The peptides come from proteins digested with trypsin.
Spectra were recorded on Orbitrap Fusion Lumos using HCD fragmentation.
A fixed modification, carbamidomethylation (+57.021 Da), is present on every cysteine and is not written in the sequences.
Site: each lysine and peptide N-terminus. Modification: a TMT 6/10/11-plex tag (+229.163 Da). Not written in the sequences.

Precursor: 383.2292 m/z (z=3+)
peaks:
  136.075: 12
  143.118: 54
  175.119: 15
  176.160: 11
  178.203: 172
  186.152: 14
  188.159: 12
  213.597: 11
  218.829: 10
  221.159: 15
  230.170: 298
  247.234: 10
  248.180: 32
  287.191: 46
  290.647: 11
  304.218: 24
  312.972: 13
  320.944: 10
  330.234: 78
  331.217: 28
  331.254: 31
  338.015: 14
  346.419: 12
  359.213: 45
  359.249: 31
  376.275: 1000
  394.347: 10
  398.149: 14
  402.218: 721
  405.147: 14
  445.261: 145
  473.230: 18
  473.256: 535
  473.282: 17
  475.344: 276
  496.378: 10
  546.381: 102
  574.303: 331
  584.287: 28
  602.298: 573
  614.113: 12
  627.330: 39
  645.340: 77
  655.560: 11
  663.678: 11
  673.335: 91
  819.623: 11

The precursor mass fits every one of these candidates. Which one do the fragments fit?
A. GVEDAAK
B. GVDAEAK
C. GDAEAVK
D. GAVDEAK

C.

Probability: 0.98
Labelled peaks: 376.275 y1, 475.344 y2, 546.381 y3, 287.191 b1, 402.218 b2, 473.256 b3, 602.298 b4, 673.335 b5, 359.249 y1-NH3, 584.287 b4-H2O, 445.261 a3, 574.303 a4, 645.340 a5, 230.170 whole tag